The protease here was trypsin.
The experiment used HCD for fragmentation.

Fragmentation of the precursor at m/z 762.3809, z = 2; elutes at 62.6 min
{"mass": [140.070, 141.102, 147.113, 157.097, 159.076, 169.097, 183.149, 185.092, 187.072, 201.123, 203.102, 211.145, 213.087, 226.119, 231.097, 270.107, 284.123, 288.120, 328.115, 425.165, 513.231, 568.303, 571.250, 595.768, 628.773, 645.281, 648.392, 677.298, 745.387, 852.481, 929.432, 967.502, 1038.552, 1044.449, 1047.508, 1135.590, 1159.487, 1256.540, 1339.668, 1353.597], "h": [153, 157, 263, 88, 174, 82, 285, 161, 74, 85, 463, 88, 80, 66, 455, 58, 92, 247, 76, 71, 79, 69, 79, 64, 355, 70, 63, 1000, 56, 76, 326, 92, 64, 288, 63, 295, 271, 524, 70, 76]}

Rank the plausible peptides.
#1 TEGTPADGFTVLSTK | confident, 99%

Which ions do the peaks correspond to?
147.11 → y1
203.10 → a2
213.09 → b2-H2O
231.10 → b2
270.11 → b3-H2O
284.12 → internal PAD
288.12 → b3
568.30 → y11++
648.39 → y6
852.48 → y8
967.50 → y9
1038.55 → y10
1135.59 → y11

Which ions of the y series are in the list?
y1, y6, y8, y9, y10 and y11.

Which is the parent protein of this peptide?
MacroH2A.1 histone (MACROH2A1, A0A3Q2HWE7), residues 174 to 188.

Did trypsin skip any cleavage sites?
No missed sites.